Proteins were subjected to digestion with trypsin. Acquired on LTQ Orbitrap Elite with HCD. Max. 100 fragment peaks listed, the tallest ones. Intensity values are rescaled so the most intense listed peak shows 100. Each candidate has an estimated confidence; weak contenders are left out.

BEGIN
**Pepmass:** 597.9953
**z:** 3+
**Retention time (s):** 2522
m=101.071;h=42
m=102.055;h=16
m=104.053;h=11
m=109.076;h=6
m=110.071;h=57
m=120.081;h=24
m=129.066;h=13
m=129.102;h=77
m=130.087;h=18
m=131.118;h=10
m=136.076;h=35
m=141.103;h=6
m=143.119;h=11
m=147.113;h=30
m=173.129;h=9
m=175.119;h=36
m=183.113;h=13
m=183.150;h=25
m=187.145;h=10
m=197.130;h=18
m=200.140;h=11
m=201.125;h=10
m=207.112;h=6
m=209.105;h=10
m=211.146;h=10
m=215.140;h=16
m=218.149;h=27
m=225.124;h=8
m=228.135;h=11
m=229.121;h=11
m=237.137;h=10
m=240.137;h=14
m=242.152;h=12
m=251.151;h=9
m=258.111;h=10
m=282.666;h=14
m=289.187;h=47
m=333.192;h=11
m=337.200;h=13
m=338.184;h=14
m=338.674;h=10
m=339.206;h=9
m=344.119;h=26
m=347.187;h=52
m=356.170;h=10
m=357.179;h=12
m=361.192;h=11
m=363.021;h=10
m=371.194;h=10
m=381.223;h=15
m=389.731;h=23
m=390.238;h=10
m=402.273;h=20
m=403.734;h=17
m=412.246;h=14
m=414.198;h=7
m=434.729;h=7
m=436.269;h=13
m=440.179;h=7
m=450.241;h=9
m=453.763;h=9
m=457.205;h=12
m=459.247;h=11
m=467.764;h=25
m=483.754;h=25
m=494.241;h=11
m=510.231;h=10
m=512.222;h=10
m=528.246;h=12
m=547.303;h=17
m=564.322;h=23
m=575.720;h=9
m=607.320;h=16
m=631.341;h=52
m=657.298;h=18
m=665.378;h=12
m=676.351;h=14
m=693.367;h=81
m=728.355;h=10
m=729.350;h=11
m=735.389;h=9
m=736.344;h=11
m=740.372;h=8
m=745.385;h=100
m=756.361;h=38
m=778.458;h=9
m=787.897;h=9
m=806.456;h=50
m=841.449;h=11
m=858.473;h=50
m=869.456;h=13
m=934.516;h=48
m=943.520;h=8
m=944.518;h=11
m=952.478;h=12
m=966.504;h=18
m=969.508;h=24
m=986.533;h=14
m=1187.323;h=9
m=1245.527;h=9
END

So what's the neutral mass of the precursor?
Neutral mass = 3 × (m/z − 1.00728) = 1790.964 Da.

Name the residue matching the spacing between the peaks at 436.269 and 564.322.
The residue mass of glutamine (Q) is 128.059, which matches the gap of 128.053.

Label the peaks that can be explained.
m/z 101.071: imm. Q
m/z 102.055: imm. E
m/z 110.071: imm. H
m/z 129.102: y1-H2O
m/z 130.087: y1-NH3
m/z 147.113: y1
m/z 183.113: b2-NH3
m/z 200.140: b2
m/z 201.125: y2-NH3
m/z 209.105: int. AH
m/z 218.149: y2
m/z 228.135: int. VQ
m/z 229.121: int. DI
m/z 237.137: int. HV
m/z 242.152: int. IQ
m/z 258.111: int. QE
m/z 282.666: b5^2
m/z 289.187: y3
m/z 337.200: b3
m/z 338.184: b6-H2O^2
m/z 338.674: b6-NH3^2
m/z 344.119: int. NGGD
m/z 347.187: b6^2
m/z 357.179: int. VQE
m/z 371.194: int. QEI
m/z 402.273: y4
m/z 403.734: b7^2
m/z 436.269: b4
m/z 459.247: b8-NH3^2
m/z 467.764: b8^2
m/z 494.241: int. HVQE
m/z 547.303: b5-NH3
m/z 564.322: b5
m/z 631.341: y7
m/z 665.378: a6
m/z 676.351: b6-NH3
m/z 693.367: b6
m/z 728.355: y8-NH3
m/z 745.385: y8
m/z 778.458: a7
m/z 806.456: b7
m/z 841.449: y9-NH3
m/z 858.473: y9
m/z 934.516: b8
m/z 969.508: y10-NH3
m/z 986.533: y10

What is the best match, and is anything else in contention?
1. KAHVQEIQINGGDIAAK, 0.99